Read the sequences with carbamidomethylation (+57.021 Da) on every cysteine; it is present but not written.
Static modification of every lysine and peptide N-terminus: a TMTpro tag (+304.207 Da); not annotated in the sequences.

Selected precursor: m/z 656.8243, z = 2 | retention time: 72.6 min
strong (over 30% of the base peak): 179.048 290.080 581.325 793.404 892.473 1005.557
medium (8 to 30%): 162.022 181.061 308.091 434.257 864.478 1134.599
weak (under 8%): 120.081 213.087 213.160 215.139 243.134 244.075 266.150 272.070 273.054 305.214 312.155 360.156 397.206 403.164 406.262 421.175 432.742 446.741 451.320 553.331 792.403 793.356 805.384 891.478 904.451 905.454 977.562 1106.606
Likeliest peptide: EFPDVLEC
Estimated probability: 99%
Modifications: only the fixed ones; Calculated mass: 1311.6341 Da; Mass error: -0.1 ppm; Bond coverage: 6 of 7; From protein: Glutamate--cysteine ligase regulatory subunit (Gclm, O09172); Location: 65-72; Species: Mus musculus; Neutral mass: 1311.634 Da; Residues the ladder does not order: P3-D4
Ions assigned:
120.081 immonium F
179.048 y1
213.087 int PD
213.160 int VL
215.139 int LE-28
243.134 int LE
290.080 y2-18
305.214 intact tag
308.091 y2
312.155 int PDV
360.156 int FPD
403.164 y3-18
406.262 a1
421.175 y3
434.257 b1
553.331 a2
581.325 b2
793.404 b4
864.478 a5
892.473 b5
977.562 a6
1005.557 b6
1106.606 a7
1134.599 b7

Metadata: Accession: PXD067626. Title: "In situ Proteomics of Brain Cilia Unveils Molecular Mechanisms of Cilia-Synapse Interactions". In terms of species, the sample is from Mus musculus. Recorded for this sample: extract: streptavidin-enriched biotinylated proteins; fraction: fraction 1. Digestion of the proteins employed trypsin. Method used for fragmentation: HCD.